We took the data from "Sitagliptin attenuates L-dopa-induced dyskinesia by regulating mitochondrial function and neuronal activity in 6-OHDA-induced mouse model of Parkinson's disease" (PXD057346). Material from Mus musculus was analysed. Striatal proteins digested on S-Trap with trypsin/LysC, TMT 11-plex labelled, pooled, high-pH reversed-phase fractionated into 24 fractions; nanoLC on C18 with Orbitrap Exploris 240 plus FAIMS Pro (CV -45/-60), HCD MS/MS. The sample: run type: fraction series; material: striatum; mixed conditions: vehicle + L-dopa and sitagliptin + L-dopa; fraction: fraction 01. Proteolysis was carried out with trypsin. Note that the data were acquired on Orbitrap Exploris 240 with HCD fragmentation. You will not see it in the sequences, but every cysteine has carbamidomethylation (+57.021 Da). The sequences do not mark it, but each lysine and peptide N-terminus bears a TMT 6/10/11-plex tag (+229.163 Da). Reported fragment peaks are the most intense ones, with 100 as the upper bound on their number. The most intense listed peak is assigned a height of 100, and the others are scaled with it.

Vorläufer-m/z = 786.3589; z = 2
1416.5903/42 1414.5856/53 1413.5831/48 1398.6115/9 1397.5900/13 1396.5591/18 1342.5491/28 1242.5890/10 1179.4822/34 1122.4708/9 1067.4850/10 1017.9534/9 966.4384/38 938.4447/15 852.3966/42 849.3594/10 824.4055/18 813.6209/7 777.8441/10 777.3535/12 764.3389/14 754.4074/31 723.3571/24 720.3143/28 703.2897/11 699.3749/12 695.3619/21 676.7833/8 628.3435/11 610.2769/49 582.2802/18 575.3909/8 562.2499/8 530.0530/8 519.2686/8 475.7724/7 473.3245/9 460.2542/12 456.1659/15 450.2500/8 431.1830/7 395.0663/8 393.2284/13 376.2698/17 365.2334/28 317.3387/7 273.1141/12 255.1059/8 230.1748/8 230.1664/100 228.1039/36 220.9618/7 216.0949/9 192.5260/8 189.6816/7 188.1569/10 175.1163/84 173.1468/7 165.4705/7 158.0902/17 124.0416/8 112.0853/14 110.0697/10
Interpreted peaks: 230.1664: cleaved tag; 175.1163: y1+; 610.2769: b3+; 852.3966: b5+; 966.4384: b6+; 1179.4822: y11+; 365.2334: a1+; 720.3143: y7+; 723.3571: b4+; 695.3619: a4+; 582.2802: a3+; 824.4055: a5+; 158.0902: y1-NH3+; 938.4447: a6+; 112.0853: imm(R-NH3); 393.2284: b1+; 1397.5900: b11+; 273.1141: y2-NH3+; 777.3535: parent-H2O++; 703.2897: y7-NH3+; 777.8441: parent-NH3++; 849.3594: y8+; 1067.4850: b7+; 216.0949: int GTG; 1122.4708: y10+; 450.2500: b2+; 431.1830: y4-NH3+
Plausible peptides:
#1 YGCIENTGTGDR (confidence 0.99)
Calculated monoisotopic mass: 1570.7249 Da
Precursor error: -13.7 ppm